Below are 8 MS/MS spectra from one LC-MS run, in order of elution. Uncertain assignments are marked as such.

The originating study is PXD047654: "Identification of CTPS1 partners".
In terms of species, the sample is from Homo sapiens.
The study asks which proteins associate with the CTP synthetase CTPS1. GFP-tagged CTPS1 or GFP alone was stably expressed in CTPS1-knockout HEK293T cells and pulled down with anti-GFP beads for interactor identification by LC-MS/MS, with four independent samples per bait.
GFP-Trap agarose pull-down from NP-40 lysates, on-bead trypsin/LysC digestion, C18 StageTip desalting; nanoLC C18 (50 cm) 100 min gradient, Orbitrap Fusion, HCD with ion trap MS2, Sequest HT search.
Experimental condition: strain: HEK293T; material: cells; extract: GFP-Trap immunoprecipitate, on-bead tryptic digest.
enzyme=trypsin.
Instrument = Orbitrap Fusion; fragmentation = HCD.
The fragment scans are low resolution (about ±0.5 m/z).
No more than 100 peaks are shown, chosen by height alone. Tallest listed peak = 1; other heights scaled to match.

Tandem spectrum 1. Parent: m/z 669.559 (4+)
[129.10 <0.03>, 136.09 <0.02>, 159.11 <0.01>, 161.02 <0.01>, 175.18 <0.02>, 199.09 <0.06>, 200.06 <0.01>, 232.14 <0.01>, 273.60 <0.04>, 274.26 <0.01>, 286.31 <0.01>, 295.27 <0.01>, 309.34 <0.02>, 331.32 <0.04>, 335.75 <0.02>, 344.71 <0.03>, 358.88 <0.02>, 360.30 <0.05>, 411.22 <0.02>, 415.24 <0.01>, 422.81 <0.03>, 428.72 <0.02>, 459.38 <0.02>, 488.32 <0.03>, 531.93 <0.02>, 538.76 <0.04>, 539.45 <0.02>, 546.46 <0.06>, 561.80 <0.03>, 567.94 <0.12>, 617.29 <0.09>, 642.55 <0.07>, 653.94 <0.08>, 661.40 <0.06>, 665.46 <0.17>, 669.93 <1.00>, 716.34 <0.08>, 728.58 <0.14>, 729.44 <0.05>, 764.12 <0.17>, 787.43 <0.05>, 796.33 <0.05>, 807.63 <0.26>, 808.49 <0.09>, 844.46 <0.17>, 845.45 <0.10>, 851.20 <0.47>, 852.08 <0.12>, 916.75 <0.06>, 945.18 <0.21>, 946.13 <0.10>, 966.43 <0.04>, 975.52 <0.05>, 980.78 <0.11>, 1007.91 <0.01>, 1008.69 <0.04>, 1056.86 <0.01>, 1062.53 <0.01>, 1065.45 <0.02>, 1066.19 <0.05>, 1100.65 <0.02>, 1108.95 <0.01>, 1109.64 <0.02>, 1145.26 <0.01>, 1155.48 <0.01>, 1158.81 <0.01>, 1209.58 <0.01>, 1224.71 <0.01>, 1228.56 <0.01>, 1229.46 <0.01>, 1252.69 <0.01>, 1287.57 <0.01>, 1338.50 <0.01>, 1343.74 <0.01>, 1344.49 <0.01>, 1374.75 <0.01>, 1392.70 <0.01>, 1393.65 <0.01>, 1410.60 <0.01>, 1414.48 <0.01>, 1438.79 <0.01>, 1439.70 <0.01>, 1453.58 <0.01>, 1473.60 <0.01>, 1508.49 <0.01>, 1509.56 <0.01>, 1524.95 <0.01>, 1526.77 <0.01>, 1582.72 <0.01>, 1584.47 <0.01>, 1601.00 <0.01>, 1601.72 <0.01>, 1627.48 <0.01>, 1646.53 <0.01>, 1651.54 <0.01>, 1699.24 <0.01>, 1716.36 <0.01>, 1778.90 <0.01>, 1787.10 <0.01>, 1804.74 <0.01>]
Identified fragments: no ion series assigned
Sequence: unassigned

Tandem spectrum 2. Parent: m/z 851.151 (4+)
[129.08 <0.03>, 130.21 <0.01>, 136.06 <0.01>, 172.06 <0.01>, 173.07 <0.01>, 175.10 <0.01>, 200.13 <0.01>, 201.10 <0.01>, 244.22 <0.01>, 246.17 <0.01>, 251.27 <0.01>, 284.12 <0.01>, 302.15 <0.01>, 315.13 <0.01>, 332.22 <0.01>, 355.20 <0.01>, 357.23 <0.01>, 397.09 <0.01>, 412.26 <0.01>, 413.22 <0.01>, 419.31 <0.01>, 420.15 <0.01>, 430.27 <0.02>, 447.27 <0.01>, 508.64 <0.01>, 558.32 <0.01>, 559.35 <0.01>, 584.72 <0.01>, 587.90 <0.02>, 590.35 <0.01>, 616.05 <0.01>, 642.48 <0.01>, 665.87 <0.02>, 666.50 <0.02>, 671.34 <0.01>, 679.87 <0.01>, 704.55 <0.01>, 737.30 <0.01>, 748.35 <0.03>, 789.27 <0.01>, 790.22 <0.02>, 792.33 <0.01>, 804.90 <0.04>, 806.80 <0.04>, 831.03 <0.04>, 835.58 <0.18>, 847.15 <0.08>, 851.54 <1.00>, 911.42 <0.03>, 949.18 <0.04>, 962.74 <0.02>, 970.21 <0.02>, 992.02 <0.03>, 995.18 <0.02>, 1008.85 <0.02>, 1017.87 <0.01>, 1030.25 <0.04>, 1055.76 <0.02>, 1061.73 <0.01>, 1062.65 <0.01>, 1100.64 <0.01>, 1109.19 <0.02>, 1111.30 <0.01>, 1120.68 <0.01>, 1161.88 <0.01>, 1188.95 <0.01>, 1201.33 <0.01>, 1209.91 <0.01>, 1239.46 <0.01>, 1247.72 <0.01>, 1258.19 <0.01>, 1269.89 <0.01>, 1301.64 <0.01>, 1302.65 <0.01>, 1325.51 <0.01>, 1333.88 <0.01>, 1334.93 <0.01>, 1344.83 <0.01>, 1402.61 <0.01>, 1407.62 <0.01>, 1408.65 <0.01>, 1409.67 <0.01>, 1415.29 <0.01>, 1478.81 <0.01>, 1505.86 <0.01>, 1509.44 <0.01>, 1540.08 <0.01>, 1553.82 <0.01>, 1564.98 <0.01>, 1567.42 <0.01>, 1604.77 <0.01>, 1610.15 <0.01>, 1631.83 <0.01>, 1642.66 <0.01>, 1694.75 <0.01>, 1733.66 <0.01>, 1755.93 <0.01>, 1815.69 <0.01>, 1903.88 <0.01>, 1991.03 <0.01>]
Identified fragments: no ion series assigned
Sequence: no reliable match

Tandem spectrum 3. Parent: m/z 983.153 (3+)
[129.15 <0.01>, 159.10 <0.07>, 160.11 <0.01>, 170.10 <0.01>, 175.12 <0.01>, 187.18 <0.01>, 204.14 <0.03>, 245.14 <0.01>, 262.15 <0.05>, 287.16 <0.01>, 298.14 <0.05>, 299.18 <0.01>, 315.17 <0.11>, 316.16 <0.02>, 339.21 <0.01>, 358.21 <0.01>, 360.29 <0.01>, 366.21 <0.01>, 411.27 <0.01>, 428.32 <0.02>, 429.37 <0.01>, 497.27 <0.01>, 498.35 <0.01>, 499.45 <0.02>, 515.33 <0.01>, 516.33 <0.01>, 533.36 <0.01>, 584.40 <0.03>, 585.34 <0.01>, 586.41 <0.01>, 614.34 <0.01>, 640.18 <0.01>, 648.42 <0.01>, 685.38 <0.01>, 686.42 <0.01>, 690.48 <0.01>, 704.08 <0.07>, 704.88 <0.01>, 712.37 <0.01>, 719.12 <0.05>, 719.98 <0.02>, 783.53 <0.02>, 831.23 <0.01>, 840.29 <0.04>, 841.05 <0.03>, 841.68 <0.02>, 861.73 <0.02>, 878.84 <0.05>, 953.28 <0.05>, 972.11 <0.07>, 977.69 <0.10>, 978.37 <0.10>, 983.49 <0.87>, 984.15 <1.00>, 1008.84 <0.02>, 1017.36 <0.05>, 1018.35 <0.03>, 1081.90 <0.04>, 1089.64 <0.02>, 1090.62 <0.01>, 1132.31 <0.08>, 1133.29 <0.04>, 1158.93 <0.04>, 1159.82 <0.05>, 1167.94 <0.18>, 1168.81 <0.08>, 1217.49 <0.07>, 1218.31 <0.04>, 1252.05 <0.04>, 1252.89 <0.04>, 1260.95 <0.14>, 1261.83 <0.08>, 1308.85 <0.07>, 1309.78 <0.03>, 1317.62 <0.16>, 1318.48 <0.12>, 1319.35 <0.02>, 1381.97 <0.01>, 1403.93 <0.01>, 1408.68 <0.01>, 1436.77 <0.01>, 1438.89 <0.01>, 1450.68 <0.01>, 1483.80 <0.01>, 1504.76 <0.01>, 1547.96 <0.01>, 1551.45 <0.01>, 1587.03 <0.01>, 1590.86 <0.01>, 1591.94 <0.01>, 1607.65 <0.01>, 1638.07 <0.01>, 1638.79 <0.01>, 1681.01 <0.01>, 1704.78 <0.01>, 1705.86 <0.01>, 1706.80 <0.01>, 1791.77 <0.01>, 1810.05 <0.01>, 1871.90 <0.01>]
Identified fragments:
175.12 → y1
360.29 → y3
499.45 → y9^2
690.48 → y12^2
1436.77 → y13
719.12 → y13^2
783.53 → y14^2
840.29 → y15^2
953.28 → y17^2
1017.36 → y18^2
1081.90 → y19^2
1132.31 → y20^2
1167.94 → y21^2
1217.49 → y22^2
1260.95 → y23^2
1317.62 → y24^2
878.84 → y24^3
315.17 → b2
428.32 → b3
515.33 → b4
614.34 → b5
685.38 → b6
298.14 → b2-NH3
411.27 → b3-NH3
497.27 → b4-H2O
287.16 → a2
159.10 → W immonium
Sequence: WQLSVATEQPELEGPREGYGGFRGQR (0.99)
Calculated monoisotopic mass: 2946.4373 Da; Cleavages seen: 15 of 25; Protein: Nucleolar RNA helicase 2 (DDX21, Q9NR30)

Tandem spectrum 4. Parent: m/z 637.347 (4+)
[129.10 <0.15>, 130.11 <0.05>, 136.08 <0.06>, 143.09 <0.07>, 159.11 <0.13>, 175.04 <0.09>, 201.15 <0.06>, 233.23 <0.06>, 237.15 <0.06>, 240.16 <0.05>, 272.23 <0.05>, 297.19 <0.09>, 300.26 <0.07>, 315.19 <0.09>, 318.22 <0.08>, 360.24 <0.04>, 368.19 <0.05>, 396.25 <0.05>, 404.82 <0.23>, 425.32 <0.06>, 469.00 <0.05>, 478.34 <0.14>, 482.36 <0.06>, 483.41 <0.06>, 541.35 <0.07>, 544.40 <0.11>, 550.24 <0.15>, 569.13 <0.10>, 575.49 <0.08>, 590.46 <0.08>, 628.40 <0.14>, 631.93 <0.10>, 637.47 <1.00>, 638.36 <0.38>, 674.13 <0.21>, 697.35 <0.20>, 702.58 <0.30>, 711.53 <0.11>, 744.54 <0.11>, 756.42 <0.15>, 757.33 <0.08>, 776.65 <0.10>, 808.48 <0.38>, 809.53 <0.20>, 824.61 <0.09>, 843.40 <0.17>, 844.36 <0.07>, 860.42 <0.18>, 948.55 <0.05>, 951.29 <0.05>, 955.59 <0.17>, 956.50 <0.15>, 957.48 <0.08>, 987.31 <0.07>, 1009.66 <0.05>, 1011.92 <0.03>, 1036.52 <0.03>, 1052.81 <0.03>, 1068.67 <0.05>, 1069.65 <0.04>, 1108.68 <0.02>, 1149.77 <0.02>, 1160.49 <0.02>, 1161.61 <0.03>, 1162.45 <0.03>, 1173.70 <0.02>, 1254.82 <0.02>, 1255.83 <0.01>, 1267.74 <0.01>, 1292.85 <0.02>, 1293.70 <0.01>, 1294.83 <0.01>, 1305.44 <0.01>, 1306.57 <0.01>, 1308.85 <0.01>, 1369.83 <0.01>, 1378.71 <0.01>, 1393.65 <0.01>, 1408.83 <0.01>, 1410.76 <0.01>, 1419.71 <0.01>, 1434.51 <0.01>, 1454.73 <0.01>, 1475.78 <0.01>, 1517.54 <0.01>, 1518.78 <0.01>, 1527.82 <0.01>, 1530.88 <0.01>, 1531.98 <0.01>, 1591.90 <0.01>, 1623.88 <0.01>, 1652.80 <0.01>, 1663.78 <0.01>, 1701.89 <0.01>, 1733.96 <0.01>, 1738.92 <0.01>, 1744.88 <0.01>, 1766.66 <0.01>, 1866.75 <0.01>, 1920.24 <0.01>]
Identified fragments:
175.04 → y1
425.32 → y3
482.36 → y4
711.53 → y7
808.48 → y8
404.82 → y8^2
955.59 → y9
478.34 → y9^2
1068.67 → y10
1254.82 → y11
1623.88 → y15
143.09 → b2
315.19 → b4
590.46 → b13^2
1292.85 → b14
1591.90 → b16
1738.92 → b17
297.19 → b4-H2O
1161.61 → b13-H2O
159.11 → W immonium
809.53 → y8+i
1069.65 → y10+i
1162.45 → b13-H2O+i
1255.83 → y11+i
1293.70 → b14+i
Sequence: AAATQPAKSPGAQLWLFPSAAGLHR (0.99)
Calculated monoisotopic mass: 2545.3554 Da; Cleavages seen: 12 of 24; Protein: E3 ISG15--protein ligase HERC5 (HERC5, Q9UII4)

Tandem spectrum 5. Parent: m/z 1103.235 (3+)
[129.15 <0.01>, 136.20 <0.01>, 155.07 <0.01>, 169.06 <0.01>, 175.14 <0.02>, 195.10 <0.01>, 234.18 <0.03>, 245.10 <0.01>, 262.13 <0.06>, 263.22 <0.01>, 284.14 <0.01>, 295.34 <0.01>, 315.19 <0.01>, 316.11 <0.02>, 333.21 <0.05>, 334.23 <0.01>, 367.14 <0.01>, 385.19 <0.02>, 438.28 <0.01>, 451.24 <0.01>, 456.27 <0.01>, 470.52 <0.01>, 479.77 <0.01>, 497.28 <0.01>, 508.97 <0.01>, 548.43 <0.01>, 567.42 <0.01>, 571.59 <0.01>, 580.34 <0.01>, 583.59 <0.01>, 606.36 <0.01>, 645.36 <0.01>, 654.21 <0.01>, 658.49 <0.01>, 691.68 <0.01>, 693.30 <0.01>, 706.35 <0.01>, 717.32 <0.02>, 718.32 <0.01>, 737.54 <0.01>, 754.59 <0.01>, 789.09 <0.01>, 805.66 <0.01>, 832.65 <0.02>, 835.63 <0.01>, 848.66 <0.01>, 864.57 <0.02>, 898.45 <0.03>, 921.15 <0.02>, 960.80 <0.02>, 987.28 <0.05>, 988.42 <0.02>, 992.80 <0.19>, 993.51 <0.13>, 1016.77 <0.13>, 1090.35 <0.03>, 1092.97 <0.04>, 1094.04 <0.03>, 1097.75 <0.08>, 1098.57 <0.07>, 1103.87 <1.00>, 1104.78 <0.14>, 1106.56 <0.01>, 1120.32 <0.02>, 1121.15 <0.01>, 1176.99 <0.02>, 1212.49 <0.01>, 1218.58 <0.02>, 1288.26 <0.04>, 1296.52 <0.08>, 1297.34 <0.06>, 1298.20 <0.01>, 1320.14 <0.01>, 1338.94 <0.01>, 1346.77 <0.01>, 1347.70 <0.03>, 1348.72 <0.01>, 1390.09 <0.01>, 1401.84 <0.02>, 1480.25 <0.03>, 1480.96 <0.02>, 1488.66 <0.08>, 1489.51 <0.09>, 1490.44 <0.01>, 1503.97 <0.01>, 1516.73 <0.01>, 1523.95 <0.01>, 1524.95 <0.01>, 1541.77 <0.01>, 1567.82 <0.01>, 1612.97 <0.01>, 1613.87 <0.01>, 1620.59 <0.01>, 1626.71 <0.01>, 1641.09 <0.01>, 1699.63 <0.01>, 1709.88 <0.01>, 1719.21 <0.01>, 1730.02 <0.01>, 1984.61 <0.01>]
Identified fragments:
175.14 → y1
1120.32 → y20^2
1176.99 → y21^2
1212.49 → y22^2
1296.52 → y24^2
864.57 → y24^3
898.45 → y25^3
1488.66 → y28^2
1523.95 → y29^2
262.13 → b2
333.21 → b3
717.32 → b7
1613.87 → b17
1106.56 → b22^2
1489.51 → b29^2
245.10 → b2-NH3
315.19 → b3-H2O
316.11 → b3-NH3
1480.25 → b29-H2O^2
234.18 → a2
992.80 → y28^3 or b20-H2O^2
136.20 → Y immonium
Sequence: NFAPGETPAAIANSSGQPYQPLREVLPGNRR (0.99)
Calculated monoisotopic mass: 3306.6858 Da; Cleavages seen: 11 of 30; Protein: Spermatogenesis-associated serine-rich protein 2 (SPATS2, Q86XZ4)

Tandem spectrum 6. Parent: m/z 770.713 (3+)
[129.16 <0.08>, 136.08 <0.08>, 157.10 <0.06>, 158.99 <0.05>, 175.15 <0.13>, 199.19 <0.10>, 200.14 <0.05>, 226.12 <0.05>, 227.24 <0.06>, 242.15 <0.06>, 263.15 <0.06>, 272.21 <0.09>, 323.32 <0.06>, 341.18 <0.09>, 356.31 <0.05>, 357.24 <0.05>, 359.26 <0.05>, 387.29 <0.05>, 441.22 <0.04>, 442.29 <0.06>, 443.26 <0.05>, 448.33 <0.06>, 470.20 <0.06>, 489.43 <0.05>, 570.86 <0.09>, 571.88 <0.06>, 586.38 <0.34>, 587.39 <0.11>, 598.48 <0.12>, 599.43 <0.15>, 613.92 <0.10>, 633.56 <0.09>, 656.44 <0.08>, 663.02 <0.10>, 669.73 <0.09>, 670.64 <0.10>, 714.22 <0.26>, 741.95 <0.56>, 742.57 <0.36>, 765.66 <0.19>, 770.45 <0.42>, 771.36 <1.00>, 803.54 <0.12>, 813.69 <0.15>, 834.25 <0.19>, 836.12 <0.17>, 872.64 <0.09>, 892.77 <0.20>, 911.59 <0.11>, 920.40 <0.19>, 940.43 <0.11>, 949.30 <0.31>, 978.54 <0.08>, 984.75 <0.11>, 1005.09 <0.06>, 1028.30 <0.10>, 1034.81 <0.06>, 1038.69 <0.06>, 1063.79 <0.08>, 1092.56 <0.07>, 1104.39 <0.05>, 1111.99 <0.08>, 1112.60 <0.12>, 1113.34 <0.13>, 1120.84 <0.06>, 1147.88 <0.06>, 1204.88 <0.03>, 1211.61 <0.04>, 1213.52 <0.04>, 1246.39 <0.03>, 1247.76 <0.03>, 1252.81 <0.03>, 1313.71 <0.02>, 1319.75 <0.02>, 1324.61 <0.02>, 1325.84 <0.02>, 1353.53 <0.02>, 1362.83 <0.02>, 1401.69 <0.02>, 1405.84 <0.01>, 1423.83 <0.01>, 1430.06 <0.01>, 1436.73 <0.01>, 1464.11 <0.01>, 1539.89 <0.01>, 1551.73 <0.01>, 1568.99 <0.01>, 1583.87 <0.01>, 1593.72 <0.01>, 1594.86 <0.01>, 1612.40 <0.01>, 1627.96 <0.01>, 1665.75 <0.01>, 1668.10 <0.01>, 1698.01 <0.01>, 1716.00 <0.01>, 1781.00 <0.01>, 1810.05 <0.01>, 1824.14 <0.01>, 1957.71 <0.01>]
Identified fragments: no ion series assigned
Sequence: no reliable match

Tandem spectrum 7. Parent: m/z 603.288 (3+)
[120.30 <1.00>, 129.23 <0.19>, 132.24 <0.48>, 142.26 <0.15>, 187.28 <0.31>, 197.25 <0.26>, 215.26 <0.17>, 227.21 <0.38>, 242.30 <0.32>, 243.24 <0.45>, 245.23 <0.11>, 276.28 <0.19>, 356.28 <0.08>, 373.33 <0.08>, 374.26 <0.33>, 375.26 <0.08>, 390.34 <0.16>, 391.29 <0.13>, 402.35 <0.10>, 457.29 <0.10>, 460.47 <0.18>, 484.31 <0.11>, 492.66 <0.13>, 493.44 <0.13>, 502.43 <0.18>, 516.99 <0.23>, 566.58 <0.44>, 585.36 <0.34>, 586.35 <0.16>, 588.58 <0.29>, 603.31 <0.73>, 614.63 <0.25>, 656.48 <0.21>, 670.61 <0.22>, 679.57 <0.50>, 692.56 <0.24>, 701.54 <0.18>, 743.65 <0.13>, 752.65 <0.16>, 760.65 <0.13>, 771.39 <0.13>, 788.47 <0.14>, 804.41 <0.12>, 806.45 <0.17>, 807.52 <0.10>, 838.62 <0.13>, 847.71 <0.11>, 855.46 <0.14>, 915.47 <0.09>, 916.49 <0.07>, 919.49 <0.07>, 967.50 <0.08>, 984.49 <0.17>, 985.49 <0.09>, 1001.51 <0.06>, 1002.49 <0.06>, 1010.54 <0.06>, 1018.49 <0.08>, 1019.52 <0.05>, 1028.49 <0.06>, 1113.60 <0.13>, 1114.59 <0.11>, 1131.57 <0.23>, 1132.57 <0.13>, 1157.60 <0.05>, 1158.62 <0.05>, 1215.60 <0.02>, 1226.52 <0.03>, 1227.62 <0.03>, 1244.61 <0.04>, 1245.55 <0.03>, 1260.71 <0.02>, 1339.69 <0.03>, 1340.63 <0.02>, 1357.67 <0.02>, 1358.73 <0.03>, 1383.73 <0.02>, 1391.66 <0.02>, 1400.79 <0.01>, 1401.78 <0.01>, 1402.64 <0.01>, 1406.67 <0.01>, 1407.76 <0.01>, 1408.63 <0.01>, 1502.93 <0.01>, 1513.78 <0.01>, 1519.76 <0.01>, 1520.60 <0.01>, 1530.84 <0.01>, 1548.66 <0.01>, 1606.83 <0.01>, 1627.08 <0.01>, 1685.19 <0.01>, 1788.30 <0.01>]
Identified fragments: no ion series assigned
Sequence: no confident match

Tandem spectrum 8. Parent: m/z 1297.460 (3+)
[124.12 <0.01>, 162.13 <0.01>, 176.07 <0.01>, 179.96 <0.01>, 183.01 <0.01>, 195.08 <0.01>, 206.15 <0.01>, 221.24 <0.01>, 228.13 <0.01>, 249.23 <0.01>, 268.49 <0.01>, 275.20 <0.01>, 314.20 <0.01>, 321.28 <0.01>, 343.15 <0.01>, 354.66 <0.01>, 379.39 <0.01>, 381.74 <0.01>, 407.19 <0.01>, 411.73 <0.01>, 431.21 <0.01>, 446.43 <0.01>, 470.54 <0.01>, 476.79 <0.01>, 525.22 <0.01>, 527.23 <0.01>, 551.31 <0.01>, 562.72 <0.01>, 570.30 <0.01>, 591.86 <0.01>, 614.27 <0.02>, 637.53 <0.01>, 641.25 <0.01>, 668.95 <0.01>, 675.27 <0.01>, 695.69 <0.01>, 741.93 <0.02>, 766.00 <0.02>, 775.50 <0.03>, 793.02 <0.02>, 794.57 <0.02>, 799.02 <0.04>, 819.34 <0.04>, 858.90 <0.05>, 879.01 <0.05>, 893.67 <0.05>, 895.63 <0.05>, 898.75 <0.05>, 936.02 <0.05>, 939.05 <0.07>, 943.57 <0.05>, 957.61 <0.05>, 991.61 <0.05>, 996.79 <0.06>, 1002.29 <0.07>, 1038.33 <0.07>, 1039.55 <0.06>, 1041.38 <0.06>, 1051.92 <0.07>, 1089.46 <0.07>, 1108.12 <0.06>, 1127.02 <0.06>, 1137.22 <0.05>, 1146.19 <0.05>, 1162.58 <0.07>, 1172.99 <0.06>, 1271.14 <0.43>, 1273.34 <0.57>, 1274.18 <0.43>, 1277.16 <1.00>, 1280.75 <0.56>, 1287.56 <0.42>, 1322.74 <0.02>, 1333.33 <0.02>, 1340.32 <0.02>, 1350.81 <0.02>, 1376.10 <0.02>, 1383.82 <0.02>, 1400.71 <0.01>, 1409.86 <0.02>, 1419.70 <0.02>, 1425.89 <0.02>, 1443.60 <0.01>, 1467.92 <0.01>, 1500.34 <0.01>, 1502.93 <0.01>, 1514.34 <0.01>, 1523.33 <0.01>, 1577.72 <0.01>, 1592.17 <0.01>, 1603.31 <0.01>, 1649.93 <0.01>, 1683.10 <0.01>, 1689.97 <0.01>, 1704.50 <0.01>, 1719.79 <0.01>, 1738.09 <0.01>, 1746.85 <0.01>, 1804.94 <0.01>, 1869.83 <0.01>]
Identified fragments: no ion series assigned
Sequence: none found